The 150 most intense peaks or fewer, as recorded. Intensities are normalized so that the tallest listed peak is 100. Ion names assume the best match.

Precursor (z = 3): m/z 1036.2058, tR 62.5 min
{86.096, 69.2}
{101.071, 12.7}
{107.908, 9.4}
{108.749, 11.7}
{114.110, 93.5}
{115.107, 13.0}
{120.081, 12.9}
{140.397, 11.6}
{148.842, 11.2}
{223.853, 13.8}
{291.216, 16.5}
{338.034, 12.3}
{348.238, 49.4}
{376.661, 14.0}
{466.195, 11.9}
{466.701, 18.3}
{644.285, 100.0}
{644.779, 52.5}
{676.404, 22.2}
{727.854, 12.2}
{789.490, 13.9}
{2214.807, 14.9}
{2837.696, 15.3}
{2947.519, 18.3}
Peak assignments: y(1) 291.216, y(2) 348.238, y(5) 676.404, y(6) 789.490, b(6)(2+) 466.195, b(9)(2+) 644.285, imm. L/I 86.096, imm. Q 101.071, reporter ion 114.110, reporter ion 115.107
Putative IDs:
* [iTRAQ4plex]-TVHC[Carbamidomethyl]C[Carbamidomethyl]ELQDILQNQYSALITNIGK[iTRAQ4plex] (confidence 90%)
Elemental formula: C128[13C]6H220N36[15N]2O42S2; Calculated monoisotopic mass: 3105.5831 Da; Intensity explained: 64%; Bonds covered: 6 of 23

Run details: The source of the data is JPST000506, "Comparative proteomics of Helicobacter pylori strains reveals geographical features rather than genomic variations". Sample details: organism: Helicobacter pylori. Cleaved with trypsin.